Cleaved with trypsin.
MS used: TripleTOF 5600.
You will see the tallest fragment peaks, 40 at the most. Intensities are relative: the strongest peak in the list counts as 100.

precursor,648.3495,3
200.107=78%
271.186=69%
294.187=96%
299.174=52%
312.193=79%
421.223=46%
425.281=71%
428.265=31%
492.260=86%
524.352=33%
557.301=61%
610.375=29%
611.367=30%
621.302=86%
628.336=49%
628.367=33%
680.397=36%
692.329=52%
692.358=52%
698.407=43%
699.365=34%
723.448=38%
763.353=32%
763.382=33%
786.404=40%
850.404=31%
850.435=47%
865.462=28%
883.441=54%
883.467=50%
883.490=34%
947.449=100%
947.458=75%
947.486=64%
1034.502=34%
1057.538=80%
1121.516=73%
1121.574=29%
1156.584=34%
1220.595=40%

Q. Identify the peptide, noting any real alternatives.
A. AGAVPTLIVSSPSAAEAVM(ox)R
Conf.: very high, 99%
Also possible: nothing close

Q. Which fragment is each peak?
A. 421.223 -> y3+, 492.260 -> y4+, 621.302 -> y5+, 692.329 -> y6+, 763.382 -> y7+, 850.404 -> y8+, 947.458 -> y9+, 1034.502 -> y10+, 1121.516 -> y11+, 1220.595 -> y12+, 200.107 -> b3+, 299.174 -> b4+, 610.375 -> b7+, 723.448 -> b8+, 428.265 -> y4-CH4SO+, 557.301 -> y5-CH4SO+, 628.336 -> y6-CH4SO+, 786.404 -> y8-CH4SO+, 883.467 -> y9-CH4SO+, 1057.538 -> y11-CH4SO+, 1156.584 -> y12-CH4SO+, 294.187 -> internal-PTL-H2O, 312.193 -> internal-PTL, 425.281 -> internal-PTLI, 524.352 -> internal-PTLIV

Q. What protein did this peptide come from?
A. Cytochrome P450 71C3 (CYP71C3, P93703, Zea mays), residues 98 to 117; the same sequence is also encoded elsewhere (other genes: 2).

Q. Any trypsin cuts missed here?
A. Missed cleavages: none.

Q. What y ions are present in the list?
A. y3, y4, y5, y6, y7, y8, y9, y10, y11 and y12.